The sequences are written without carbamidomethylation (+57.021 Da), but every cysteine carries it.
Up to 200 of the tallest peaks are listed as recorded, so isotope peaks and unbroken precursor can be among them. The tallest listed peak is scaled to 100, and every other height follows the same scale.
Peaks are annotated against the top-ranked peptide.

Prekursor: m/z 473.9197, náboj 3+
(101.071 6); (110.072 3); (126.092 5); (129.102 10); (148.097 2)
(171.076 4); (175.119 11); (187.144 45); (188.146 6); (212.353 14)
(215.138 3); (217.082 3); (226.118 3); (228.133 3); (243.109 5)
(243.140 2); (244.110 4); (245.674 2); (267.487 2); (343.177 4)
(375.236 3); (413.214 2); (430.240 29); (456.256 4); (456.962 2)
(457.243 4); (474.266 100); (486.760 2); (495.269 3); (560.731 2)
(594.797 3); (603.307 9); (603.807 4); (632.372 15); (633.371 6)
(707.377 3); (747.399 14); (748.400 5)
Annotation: y1 175.12, y3 375.24, y6 632.37, y7 747.40, y9²⁺ 495.27, y11²⁺ 603.31, b2 215.14, y9-NH3²⁺ 486.76, y11-NH3²⁺ 594.80, a2 187.14, int(TD) 217.08, a2 M+1 188.15, y11²⁺ M+1 603.81, y6 M+1 633.37, y7 M+1 748.40
Putative IDs:
* TITDNKDGTVTVR	firm
Modified residues: none
Error: +0.5 ppm
Explained intensity: 38%
Bond coverage: 6 of 12
Source protein: Filamin-A (FLNA, P21333)
Residues: 1819-1831
Observed mass: 1418.737 Da
Peptide ends: one end was not made by the enzyme

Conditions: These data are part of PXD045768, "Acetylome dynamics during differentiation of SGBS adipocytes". The sample is from Homo sapiens. The sample: strain: SGBS; material: differentiating adipocytes (cells); treatment: adipogenic differentiation; extract: acetyl-lysine immunoaffinity enriched peptides. enzyme=trypsin. Mass spectrometer used: Q Exactive HF.